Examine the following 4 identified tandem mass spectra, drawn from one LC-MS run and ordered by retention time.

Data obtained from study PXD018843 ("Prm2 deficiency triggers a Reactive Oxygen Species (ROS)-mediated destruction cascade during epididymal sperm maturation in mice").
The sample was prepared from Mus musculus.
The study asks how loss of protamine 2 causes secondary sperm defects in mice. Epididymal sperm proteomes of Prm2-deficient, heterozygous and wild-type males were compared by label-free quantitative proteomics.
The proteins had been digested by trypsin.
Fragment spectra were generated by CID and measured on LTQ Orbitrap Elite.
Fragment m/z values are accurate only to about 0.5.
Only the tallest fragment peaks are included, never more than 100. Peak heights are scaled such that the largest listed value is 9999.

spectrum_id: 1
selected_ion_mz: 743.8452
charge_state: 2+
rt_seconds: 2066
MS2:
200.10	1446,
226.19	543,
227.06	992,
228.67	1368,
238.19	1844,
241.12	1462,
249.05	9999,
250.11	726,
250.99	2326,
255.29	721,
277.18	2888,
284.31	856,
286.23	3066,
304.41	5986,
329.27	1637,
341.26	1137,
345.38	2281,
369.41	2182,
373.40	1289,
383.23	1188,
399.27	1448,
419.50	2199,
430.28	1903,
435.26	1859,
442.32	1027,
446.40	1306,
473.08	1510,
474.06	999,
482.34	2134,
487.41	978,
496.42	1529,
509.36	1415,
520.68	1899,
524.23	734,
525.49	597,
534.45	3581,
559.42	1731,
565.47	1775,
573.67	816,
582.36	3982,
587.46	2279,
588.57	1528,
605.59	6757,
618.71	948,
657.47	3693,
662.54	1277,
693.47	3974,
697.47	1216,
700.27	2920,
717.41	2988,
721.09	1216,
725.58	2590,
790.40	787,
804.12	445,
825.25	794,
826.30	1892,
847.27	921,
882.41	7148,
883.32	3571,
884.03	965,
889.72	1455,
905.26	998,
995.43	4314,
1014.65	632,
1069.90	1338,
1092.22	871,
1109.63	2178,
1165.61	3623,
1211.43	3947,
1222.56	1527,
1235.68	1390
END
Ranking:
  IYTNIGQDYDER [very high, 99%]
Theoretical neutral mass: 1485.6736 Da | Intensity explained: 40% | Residues whose order the peaks leave open: I1-Y2, E11-R12
Ion assignments:
304.41	y2
419.50	y3
582.36	y4
697.47	y5
825.25	y6
882.41	y7
995.43	y8
1109.63	y9
277.18	b2
605.59	b5
662.54	b6
790.40	b7
587.46	b5-H2O
1165.61	b10-H2O
249.05	a2
883.32	y7 M+1

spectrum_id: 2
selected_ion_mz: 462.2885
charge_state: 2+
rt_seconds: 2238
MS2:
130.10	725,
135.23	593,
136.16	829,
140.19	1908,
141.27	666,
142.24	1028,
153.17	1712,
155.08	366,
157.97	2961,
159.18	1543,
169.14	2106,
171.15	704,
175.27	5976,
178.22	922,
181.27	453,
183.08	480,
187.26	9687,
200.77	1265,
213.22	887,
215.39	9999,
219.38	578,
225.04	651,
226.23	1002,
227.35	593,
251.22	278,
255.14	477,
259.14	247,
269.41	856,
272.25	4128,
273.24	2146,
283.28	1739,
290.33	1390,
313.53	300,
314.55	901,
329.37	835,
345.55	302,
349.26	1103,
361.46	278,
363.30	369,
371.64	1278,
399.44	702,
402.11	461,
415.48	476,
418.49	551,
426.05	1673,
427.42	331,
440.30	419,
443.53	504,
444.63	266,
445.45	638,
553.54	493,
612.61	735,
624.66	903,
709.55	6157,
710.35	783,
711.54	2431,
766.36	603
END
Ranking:
  TLPQIVPR [high, 95%]
Theoretical neutral mass: 922.5600 Da | Intensity explained: 47% | Residues whose order the peaks leave open: T1-L2
Ion assignments:
175.27	y1
272.25	y2
612.61	y5
709.55	y6
215.39	b2
440.30	b4
553.54	b5
187.26	a2
710.35	y6 M+1

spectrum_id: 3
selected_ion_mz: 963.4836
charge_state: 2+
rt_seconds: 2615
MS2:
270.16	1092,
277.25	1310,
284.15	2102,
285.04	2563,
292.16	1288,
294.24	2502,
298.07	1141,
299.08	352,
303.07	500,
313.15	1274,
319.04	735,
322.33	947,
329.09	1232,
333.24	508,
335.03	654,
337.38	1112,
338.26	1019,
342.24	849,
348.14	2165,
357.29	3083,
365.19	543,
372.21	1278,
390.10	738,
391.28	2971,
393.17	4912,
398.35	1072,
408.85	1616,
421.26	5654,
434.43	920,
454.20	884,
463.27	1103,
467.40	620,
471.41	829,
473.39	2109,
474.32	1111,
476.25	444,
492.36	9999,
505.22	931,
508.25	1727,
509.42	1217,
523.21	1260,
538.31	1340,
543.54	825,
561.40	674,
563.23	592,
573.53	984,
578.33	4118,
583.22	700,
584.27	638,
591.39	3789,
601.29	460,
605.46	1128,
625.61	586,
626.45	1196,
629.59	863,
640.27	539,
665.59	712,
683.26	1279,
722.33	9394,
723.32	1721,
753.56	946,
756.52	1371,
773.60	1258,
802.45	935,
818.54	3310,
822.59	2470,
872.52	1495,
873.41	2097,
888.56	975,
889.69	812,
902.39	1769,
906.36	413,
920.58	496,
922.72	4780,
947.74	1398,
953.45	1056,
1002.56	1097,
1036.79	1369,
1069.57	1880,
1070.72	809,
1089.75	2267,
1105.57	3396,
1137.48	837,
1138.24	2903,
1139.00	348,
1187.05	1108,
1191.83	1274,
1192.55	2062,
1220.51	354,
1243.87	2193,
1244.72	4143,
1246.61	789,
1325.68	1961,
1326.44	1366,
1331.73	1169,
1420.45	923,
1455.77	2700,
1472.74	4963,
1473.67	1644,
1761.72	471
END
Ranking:
  GPVSLFSTTNTVGSSGTTGR [very high, 99%]
Theoretical neutral mass: 1924.9490 Da | Intensity explained: 27% | Residues whose order the peaks leave open: G1-L5, S7-T8, T9-N10, G13-S14, S15-T17, T18-R20
Ion assignments:
333.24	y3
578.33	y6
722.33	y8
922.72	y10
1137.48	y12
1325.68	y14
1472.74	y15
454.20	b5
601.29	b6
1105.57	b11
561.40	y6-NH3
1220.51	y13-H2O
583.22	b6-H2O
872.52	b9-H2O
1244.72	b13-NH3
1331.73	b14-NH3
313.15	a4
723.32	y8 M+1
1473.67	y15 M+1

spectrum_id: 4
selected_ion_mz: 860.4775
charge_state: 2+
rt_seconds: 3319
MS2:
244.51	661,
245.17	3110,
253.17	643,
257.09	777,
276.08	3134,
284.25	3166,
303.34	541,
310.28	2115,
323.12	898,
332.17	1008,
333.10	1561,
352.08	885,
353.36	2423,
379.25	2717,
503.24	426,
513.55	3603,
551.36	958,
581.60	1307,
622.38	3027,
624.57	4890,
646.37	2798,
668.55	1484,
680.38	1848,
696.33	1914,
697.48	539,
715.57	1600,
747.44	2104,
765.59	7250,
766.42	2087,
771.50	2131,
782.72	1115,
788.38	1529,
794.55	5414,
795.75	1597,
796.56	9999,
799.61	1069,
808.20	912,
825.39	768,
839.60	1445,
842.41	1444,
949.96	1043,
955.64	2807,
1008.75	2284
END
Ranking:
  GFQPLVEALPSISKPH [very high, 99%]
Theoretical neutral mass: 1718.9356 Da | Intensity explained: 31% | Residues whose order the peaks leave open: G1-Q3, P4-E7, I12-K14, P15-H16
Ion assignments:
253.17	y2
581.60	y5
668.55	y6
765.59	y7
333.10	b3
771.50	b7
842.41	b8
955.64	b9
747.44	y7-H2O
624.57	b6-H2O
825.39	b8-NH3
766.42	y7 M+1